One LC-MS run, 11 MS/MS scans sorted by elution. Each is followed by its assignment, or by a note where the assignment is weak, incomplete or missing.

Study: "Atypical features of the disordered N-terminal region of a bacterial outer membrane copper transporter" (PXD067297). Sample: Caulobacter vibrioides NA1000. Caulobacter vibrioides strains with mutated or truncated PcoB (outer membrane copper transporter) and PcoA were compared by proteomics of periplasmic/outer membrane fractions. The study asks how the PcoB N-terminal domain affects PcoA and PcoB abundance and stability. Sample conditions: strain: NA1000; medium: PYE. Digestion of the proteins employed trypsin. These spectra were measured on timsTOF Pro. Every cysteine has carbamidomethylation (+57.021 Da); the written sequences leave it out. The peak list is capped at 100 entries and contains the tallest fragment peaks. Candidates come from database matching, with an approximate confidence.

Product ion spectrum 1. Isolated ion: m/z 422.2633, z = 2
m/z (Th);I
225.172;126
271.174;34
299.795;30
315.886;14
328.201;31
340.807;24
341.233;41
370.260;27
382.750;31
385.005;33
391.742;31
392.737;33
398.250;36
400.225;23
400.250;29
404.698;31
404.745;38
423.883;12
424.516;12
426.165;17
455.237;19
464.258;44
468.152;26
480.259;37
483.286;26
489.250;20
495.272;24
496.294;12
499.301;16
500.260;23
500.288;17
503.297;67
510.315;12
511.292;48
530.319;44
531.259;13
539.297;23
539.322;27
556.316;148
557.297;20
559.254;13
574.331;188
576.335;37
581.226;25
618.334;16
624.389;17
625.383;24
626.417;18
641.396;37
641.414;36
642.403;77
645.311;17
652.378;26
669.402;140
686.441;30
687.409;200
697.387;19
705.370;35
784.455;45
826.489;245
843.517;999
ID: RLAGTGLR - very strong
PTMs: none | Neutral mass: 842.512 Da | Order taken from the database: none
Assigned peaks: precursor = 843.517; y7 = 687.409; y6 = 574.331; b6 = 556.316; b7 = 669.402; y5 = 503.297; b3 = 341.233; b4 = 398.250; a7 = 641.414; y2-NH3 = 271.174; y3-NH3 = 328.201; b7-NH3 = 652.378; b6-NH3 = 539.297; y6-NH3 = 557.297; b5 = 499.301

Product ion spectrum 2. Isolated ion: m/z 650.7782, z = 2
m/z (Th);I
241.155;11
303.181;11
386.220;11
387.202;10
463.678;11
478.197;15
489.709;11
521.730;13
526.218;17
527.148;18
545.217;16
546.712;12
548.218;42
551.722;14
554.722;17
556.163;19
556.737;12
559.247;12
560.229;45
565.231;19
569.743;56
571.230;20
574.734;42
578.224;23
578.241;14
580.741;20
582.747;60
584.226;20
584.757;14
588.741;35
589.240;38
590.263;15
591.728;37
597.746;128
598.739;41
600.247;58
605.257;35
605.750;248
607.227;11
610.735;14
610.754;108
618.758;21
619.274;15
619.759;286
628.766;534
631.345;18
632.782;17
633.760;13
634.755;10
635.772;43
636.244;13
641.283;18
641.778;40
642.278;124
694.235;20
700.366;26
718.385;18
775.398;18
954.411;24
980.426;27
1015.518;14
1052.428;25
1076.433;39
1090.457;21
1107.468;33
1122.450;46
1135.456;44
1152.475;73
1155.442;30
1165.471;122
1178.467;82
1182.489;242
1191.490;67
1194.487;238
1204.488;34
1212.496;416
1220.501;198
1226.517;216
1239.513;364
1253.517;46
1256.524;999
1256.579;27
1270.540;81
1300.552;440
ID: not identified
Neutral mass: 1299.542 Da

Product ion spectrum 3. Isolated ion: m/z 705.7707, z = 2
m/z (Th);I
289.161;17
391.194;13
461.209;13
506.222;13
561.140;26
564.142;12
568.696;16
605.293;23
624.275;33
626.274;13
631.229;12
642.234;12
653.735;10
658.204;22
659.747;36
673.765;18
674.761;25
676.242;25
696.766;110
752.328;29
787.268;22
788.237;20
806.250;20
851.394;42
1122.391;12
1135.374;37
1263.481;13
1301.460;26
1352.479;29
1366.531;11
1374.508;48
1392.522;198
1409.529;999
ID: none found
Neutral mass: 1409.527 Da

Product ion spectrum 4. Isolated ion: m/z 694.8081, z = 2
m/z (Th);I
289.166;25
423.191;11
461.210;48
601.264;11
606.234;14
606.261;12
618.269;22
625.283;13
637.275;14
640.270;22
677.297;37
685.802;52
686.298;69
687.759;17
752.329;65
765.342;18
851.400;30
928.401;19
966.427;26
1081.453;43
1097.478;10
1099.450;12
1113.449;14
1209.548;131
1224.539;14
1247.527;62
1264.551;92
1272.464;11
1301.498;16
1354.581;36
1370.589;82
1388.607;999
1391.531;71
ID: not identified
Neutral mass: 1387.602 Da

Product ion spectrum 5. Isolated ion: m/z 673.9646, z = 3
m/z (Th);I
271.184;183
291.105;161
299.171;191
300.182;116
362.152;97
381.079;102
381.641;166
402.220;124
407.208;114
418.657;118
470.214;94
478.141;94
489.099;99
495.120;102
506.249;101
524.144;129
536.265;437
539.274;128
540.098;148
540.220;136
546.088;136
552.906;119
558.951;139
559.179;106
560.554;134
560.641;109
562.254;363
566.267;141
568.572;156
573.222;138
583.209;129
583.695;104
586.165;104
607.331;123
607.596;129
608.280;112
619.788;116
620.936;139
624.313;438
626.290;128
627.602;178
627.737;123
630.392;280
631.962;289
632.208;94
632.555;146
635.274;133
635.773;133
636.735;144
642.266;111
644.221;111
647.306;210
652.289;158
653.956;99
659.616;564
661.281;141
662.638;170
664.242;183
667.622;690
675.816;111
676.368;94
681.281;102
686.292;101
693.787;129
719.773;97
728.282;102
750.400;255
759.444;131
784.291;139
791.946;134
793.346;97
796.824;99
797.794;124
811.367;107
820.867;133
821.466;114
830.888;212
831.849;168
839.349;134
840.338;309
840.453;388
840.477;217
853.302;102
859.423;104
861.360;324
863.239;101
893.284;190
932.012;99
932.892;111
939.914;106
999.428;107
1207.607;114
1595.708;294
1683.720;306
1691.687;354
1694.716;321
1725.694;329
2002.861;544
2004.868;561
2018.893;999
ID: no confident match
Neutral mass: 2018.872 Da

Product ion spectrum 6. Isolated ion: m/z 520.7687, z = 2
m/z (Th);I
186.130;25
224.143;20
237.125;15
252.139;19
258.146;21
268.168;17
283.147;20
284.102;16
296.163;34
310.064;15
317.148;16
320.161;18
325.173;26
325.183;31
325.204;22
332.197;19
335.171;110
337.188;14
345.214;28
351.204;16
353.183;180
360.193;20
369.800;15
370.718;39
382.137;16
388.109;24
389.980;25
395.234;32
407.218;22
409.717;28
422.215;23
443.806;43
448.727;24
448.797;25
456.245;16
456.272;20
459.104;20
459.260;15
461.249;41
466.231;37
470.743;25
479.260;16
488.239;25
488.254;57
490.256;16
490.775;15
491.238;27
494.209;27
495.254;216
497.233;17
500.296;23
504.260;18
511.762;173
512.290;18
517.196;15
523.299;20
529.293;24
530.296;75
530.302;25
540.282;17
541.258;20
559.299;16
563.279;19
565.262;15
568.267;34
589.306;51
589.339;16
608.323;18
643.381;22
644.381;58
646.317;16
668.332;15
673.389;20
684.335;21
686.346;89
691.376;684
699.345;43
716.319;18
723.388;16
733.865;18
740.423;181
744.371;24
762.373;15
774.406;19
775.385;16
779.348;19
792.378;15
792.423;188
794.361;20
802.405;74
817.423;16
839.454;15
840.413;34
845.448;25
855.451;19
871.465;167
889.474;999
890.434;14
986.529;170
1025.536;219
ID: GQRTHTNAR - weak
Neutral mass: 1039.523 Da
Assigned peaks: precursor-H2O²⁺ = 511.762; y6 = 699.345; y4 = 461.249; y3 = 360.193; b5-NH3 = 563.279; y7 = 855.451

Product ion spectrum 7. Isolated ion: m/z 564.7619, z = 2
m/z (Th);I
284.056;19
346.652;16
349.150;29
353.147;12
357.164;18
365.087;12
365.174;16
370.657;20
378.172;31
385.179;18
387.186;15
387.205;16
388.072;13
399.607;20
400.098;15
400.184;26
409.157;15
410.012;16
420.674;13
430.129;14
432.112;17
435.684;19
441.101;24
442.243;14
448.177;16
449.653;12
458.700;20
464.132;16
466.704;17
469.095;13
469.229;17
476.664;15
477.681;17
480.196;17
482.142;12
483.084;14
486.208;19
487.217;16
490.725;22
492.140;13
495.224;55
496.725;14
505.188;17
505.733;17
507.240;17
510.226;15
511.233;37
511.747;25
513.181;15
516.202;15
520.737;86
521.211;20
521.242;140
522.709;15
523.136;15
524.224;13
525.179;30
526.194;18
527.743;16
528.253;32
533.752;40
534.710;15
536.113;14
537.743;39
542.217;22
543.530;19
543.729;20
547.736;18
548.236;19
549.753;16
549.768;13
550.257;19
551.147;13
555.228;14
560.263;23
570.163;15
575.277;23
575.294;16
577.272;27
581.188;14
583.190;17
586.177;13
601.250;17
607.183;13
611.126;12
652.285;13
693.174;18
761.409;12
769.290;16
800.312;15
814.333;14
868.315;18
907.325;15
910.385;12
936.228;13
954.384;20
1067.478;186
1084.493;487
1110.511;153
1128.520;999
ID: not identified
Neutral mass: 1127.509 Da

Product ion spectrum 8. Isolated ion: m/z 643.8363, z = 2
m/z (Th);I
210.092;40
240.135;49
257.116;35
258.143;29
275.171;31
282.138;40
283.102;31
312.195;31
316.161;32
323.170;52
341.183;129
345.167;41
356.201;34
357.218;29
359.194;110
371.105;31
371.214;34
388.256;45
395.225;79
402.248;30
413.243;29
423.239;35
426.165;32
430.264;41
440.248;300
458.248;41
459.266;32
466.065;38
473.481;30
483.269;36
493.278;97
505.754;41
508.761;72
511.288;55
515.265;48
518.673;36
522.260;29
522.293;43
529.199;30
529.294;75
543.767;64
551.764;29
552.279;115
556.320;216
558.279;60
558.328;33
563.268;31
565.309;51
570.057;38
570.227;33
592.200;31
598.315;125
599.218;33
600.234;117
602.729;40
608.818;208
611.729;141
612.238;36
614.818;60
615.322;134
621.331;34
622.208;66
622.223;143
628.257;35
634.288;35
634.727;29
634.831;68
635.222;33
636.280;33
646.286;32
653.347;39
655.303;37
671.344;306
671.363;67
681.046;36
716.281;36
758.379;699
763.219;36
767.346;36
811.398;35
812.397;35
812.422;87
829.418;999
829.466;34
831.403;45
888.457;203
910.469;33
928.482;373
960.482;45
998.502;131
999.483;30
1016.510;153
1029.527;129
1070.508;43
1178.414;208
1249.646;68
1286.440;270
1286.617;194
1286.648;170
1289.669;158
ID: not identified
Neutral mass: 1285.658 Da

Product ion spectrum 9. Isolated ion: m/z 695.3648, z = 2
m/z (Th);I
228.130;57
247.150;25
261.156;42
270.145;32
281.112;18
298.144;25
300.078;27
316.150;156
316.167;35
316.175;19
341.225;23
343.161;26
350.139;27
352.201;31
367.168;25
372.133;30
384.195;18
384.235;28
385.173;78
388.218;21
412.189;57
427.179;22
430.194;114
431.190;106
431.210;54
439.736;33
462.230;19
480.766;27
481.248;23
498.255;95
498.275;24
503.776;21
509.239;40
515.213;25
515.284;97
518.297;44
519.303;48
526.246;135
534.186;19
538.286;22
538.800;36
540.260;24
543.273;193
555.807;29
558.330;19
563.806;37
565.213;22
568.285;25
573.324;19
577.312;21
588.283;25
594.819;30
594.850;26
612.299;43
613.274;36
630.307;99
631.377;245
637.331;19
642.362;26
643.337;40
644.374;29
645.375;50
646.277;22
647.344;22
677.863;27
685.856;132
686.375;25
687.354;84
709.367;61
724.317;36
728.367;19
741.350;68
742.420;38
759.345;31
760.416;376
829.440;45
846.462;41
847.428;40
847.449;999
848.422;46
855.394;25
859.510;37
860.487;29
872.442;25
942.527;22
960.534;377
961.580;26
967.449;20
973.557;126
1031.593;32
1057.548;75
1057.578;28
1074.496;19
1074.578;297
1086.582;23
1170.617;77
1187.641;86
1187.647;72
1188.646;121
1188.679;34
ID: none found
Neutral mass: 1388.715 Da

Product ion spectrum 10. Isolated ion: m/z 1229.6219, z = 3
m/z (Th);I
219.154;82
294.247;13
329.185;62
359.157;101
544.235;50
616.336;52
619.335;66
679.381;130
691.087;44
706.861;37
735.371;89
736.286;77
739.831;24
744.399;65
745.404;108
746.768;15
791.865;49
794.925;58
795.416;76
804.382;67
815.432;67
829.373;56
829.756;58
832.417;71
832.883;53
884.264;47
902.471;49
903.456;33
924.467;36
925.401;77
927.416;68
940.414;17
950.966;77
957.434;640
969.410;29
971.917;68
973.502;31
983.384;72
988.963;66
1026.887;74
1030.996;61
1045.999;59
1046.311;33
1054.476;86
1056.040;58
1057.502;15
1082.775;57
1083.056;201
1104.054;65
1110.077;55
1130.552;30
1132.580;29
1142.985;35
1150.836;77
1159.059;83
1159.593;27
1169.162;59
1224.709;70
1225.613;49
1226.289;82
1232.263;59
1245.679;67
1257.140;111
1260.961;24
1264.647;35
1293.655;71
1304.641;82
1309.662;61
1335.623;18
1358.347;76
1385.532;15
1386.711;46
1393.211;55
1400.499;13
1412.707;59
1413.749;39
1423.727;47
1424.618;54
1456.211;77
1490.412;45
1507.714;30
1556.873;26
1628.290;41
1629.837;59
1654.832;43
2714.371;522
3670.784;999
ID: no reliable match
Neutral mass: 3685.844 Da

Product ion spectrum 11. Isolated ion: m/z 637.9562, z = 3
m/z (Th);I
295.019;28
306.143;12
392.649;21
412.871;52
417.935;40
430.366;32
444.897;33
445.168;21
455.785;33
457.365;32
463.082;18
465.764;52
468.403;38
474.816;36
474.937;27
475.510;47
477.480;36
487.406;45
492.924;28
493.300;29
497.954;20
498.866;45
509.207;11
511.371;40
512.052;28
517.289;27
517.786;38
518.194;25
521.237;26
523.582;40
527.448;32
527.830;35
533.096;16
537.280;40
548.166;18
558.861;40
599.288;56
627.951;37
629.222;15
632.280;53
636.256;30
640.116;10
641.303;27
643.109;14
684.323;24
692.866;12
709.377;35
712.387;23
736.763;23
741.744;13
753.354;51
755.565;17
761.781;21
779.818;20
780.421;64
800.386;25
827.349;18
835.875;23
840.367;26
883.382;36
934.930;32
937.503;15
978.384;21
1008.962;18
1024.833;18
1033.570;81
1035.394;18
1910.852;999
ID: unknown
Neutral mass: 1910.847 Da